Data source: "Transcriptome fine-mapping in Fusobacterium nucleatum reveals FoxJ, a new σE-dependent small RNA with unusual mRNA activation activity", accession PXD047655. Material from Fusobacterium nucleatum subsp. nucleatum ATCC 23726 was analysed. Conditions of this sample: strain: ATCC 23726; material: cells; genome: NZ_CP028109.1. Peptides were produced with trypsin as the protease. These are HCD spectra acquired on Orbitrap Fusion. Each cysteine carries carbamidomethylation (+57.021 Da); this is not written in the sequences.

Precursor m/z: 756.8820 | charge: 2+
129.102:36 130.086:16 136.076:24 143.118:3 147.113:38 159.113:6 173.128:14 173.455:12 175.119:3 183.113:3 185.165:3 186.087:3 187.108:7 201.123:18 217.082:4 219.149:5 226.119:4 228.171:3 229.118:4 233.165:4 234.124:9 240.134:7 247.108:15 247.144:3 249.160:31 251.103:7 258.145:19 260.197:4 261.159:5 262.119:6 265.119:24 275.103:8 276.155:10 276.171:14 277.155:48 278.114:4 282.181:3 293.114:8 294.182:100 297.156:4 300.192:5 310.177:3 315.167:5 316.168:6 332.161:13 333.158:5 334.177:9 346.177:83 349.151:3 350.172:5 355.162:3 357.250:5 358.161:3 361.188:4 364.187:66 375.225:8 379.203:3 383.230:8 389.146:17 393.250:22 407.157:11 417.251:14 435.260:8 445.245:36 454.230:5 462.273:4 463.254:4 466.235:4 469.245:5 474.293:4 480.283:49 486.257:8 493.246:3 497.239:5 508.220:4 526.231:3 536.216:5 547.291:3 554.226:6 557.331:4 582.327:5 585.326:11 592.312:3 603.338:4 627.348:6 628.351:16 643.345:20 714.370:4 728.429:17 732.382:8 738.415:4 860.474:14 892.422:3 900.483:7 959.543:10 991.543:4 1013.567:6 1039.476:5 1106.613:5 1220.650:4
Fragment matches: y1 at 147.113, y1-H2O at 129.102, Imm-Y at 136.076, a2 at 265.119, y2-H2O at 258.145, b3-H2O at 389.146, y1-NH3 at 130.086, y7 at 860.474, y5-H2O at 585.326, b3 at 407.157, y2 at 276.155, y8 at 959.543, b2 at 293.114, y6 at 732.382, y3 at 375.225, VKEE internal at 486.257, b2-H2O at 275.103, b4 at 554.226, b8 at 1039.476, b4-H2O at 536.216, y9 at 1106.613, y6-H2O at 714.370, y4 at 474.293, NFV internal at 361.188, y5 at 603.338, y10 at 1220.650, b7-H2O at 892.422, EEV internal at 358.161, a4 at 526.231
Peptide candidates:
* EYNFVKEEVVEK	99%
Monoisotopic mass: 1511.7508 Da
Precursor error: -0.9 ppm
Intensity explained: 28%
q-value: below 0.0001
Stretches of unproven order: E1-Y2